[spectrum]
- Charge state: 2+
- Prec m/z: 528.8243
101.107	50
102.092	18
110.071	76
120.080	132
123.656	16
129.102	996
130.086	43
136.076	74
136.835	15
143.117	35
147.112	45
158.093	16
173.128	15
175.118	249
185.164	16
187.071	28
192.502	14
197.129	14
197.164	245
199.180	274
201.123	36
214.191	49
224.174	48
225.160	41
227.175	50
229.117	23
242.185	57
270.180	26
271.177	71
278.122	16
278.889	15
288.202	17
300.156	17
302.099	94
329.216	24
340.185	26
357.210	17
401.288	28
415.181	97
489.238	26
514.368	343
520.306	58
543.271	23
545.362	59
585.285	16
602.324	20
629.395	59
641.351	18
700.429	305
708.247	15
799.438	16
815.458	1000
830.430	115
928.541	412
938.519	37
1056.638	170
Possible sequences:
- KIDADLILR (99%)
Mods: none; Error: +0.1 ppm; Intensity explained: 63%; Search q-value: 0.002; Precursor neutral mass: 1055.634 Da
Interpreted peaks: a1+ at 101.11 | y1-NH3+ at 158.09 | y1+ at 175.12 | internal DA at 187.07 | internal LI-CO at 199.18 | internal ID-CO at 201.12 | a2+ at 214.19 | b2-H2O+ at 224.17 | b2-NH3+ at 225.16 | internal LI at 227.18 | internal ID at 229.12 | b2+ at 242.19 | y2-NH3+ at 271.18 | y2+ at 288.20 | internal IDA at 300.16 | internal DAD at 302.10 | a3+ at 329.22 | b3-NH3+ at 340.19 | b3+ at 357.21 | y3+ at 401.29 | internal IDAD at 415.18 | y4+ at 514.37 | precursor-NH3++ at 520.31 | b5+ at 543.27 | y5+ at 629.40 | y6+ at 700.43 | y7+ at 815.46 | y8+ at 928.54 | precursor+ at 1056.64

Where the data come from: The protease used was trypsin. Spectrometer: Q Exactive. These are deconvoluted peaks, so an ion of higher charge, the precursor included, can appear at its 1+ m/z.